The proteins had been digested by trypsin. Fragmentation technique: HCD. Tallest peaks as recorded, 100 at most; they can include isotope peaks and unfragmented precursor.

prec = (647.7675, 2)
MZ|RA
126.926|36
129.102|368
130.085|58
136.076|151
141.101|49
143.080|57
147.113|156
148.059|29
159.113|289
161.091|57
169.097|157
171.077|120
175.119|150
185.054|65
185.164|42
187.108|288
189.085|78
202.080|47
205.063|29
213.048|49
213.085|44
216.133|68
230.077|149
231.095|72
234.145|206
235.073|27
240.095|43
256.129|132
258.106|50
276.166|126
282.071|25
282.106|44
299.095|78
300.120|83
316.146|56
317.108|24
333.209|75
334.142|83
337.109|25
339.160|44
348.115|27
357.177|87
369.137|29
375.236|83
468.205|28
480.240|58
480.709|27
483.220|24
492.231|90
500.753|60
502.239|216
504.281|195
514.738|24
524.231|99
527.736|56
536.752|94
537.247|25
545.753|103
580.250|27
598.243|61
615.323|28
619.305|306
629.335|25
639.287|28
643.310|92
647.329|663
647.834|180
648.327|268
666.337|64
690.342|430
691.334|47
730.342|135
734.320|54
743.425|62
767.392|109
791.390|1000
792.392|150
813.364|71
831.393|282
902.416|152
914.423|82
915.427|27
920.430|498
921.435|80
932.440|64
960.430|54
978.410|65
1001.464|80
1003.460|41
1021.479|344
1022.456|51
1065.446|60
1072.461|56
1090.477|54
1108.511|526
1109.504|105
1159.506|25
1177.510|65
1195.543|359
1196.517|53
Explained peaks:
ion	m/z
y1	147.113
y2	234.145
y3	333.209
y4	480.240
y5	643.310
y6	730.342
y7	831.393
y8	978.410
y9	1065.446
b2	230.077
b3	317.108
y1-H2O	129.102
y1-NH3	130.085
y2-H2O	216.133
y7-CH4SO	767.392
y7-H2O	813.364
y8-CH4SO	914.423
y8-H2O	960.430
y8-H2O^2+	480.709
y9-CH4SO	1001.464
y9-H2O^2+	524.231
b2-NH3	213.048
b3-H2O	299.095
a2	202.080
imm Y	136.076
y8-CH4SO 13C	915.427
Sequence: DNSM(ox)TSYM(ox)VSK
Match confidence: high
Also possible: none
Modifications: oxidation on M4 and oxidation on M8
Elemental formula: C51H83N13O22S2
Explained intensity: 22%
Backbone bonds with an ion: 9 of 10
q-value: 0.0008
Measured neutral mass: 1293.520 Da
Further peaks fit a co-eluting peptide: VSSTETADEVTR [z=2] - y1 175.119, b2 187.108, y2 276.166, y3 375.236, y5 619.305, y6 690.342, y7 791.390, y8 920.430, y9 1021.479, y10 1108.511, y11 1195.543